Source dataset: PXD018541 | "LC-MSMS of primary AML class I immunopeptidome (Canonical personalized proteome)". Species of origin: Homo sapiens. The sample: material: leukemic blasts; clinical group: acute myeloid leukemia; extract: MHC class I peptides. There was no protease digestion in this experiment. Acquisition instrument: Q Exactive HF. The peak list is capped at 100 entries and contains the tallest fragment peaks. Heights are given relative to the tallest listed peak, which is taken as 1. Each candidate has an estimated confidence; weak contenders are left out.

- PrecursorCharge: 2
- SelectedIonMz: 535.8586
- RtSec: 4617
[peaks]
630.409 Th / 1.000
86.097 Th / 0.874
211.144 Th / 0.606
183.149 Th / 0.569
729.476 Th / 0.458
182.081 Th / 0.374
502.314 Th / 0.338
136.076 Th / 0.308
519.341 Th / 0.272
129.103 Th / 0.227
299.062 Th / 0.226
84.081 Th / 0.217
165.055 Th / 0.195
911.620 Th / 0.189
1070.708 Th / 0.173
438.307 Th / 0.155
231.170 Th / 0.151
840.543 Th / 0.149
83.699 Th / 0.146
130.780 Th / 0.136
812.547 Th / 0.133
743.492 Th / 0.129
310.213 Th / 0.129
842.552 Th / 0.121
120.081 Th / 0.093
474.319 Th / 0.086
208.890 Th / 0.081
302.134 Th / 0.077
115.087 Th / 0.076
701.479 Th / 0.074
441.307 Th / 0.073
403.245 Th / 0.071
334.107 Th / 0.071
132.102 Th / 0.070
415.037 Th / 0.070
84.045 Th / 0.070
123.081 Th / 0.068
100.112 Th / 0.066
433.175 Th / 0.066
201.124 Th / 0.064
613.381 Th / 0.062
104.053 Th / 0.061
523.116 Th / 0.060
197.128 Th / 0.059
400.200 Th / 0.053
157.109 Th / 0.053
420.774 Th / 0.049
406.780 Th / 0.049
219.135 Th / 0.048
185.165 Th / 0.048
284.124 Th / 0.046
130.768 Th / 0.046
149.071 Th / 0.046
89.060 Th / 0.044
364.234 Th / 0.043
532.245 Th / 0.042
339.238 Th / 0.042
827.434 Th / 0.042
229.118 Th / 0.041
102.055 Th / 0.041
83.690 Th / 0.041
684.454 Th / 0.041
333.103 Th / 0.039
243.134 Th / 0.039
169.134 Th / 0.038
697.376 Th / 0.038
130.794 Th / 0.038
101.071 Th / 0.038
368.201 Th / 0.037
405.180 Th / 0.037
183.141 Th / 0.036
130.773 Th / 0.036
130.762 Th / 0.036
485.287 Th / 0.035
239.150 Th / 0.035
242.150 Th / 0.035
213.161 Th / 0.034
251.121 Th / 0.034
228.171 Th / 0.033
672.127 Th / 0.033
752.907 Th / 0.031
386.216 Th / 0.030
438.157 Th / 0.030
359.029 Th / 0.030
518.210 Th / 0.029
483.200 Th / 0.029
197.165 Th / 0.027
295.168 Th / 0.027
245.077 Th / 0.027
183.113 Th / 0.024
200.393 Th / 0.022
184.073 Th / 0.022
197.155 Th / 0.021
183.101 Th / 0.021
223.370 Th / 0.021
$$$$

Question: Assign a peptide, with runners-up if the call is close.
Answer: RVFVKPLVL
Certainty: confident

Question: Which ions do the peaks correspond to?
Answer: y1 +L (132.102); y2 +V (231.170); y4 +PL (441.307); b3 +RVF (403.245); b4 +V (502.314); b5 +K (630.409); b6²⁺ +P (364.234); b7 +L (840.543); b7²⁺ (420.774); y2-H2O (213.161); b2-NH3 (239.150); b3-NH3 (386.216); b4-NH3 (485.287); b5-NH3 (613.381); a4 (474.319); a7 (812.547); precursor (1070.708); int. PLV (310.213); int. KPL (339.238); int. VKPL (438.307); immonium K-NH3 (84.081); immonium L/I (86.097); immonium F (120.081)

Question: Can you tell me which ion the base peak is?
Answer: Ion b5 is the peak at m/z 630.409: the first 5 residues (RVFVK), charge 1+.

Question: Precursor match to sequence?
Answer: The m/z should be 535.8579 in theory, so the error is +1.4 ppm.

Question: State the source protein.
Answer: Exportin-5 (XPO5, Q9HAV4), residues 893 to 901.

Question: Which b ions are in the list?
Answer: b3, b4, b5, b6 and b7.